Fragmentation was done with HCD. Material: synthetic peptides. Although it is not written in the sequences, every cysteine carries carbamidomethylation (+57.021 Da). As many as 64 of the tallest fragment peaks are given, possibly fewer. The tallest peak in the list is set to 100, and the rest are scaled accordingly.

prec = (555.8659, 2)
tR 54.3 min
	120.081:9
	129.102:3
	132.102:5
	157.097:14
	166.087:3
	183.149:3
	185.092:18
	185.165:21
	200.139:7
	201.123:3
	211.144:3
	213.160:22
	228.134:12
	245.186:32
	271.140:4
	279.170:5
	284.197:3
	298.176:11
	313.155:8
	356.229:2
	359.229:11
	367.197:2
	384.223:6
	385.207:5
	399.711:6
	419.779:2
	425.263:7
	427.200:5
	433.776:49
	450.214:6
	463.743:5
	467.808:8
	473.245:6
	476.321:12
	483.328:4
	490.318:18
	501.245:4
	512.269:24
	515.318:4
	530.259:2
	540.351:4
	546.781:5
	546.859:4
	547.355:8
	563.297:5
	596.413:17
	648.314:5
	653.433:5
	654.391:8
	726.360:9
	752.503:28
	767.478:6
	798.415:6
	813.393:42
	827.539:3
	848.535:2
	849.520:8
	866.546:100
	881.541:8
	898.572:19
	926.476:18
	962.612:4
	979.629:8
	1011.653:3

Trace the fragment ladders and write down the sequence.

In neutral form, the 2+ precursor at m/z 555.8659 has a mass of 1109.717 Da.

Reading from the C-terminal end, the y series starts at water plus a proton (19.018):
y1 132.102: +113.084 = L/I
y2 245.186: +113.084 = L/I
y3 359.229: +114.043 = N
y(n) 515.318: +156.089 = maybe R, or G + V; order not shown
y(n) 827.539: +312.221 = maybe R + R
y(n) 898.572: +71.033 = A
y(n) 1011.653: +113.081 = L/I
How far from the last y ion to MH+? 99.07 = V

b-ion series, N-terminus onward, starting at 1.007 (a proton):
b2 213.160: +212.153 = maybe L/I + V; order not shown
b3 284.197: +71.037 = A
b5 483.328: +199.131 = maybe A + K; order not shown
b6 596.413: +113.085 = L/I
b7 653.433: +57.020 = G
b8 752.503: +99.070 = V
b9 866.546: +114.043 = N
b10 979.629: +113.083 = L/I
End of the b ladder to MH+ - H2O: 113.08 = L/I

Together the steps give VLA[199.131 Da]LGVNLL, with each open stretch written as its mass. Read L as L or I.

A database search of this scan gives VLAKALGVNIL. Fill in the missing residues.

199.131 = KA (calculated 199.132)
The peptide's calculated mass is 1109.717 Da.

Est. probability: 0.99
What each peak is: 866.546 [b9], 433.776 [b9++], 245.186 [y2], 752.503 [b8], 213.160 [b2], 185.165 [a2], 898.572 [y9], 490.318 [b10++], 596.413 [b6], 157.097 [internal GV], 228.134 [internal NI], 359.229 [y3], 881.541 [y9-NH3], 849.520 [b9-NH3], 979.629 [b10], 547.355 [precursor-NH3++], 200.139 [internal AK], 425.263 [b9-NH3++], 384.223 [internal LGVN], 132.102 [y1], 653.433 [b7], 515.318 [y5], 546.859 [precursor-H2O++], 271.140 [internal GVN], 483.328 [b5], 129.102 [internal GV-CO], 284.197 [b3], 1011.653 [y10], 827.539 [y8], 848.535 [b9-H2O]